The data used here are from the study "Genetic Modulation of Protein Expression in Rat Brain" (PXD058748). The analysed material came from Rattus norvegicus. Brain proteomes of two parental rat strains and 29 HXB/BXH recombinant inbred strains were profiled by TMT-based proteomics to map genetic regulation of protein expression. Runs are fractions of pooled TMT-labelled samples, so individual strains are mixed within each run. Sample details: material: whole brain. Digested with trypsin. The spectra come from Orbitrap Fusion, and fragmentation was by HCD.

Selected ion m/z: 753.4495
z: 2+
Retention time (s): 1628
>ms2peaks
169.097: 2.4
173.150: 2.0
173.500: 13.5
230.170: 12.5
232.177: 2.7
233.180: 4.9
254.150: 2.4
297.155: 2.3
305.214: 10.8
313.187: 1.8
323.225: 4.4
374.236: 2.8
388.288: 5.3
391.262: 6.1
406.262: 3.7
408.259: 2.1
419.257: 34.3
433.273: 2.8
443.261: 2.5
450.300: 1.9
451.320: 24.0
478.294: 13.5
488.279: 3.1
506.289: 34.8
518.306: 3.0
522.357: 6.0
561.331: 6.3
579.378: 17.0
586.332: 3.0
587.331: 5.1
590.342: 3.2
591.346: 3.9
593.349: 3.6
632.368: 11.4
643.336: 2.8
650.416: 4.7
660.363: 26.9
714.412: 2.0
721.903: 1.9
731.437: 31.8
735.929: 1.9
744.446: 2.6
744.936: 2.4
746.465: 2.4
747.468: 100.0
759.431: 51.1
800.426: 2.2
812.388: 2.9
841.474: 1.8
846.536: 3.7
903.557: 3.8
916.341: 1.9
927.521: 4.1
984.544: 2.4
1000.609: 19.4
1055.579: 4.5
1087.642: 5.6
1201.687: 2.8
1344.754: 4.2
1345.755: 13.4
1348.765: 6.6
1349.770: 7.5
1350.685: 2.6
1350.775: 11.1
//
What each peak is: 451.320 -> y1 +K[TMTpro], 522.357 -> y2 +A, 579.378 -> y3 +G, 650.416 -> y4 +A, 747.468 -> y5 +P, 374.236 -> y5^2, 846.536 -> y6 +V, 903.557 -> y7 +G, 1000.609 -> y8 +P, 1087.642 -> y9 +S, 419.257 -> b1 +[TMTpro]-N, 506.289 -> b2 +S, 660.363 -> b4 +PG, 759.431 -> b5 +V, 927.521 -> b7 +PA, 984.544 -> b8 +G, 1055.579 -> b9 +A, 488.279 -> b2-H2O, 643.336 -> b4-NH3, 391.262 -> a1, 478.294 -> a2, 632.368 -> a4, 731.437 -> a5, 744.446 -> prec-H2O^2, 744.936 -> prec-NH3^2, 169.097 -> internal-PA, 254.150 -> internal-PGV, 297.155 -> internal-PAGA, 305.214 -> cleaved tag
What it could be: {"[TMTpro]-NSPGVPAGAK[TMTpro]": "almost certain, 99%"}
Modified residues: a TMTpro tag on the N-terminus and a TMTpro tag on K10
Molecular formula: C54[13C]14H114N14[15N]4O19
Calculated monoisotopic mass: 1504.8859 Da
Explained intensity: 74%
Bonds covered: 9 of 9
Protein's organism: Rattus norvegicus
Measured neutral mass: 1504.884 Da
Stretches of unproven order: none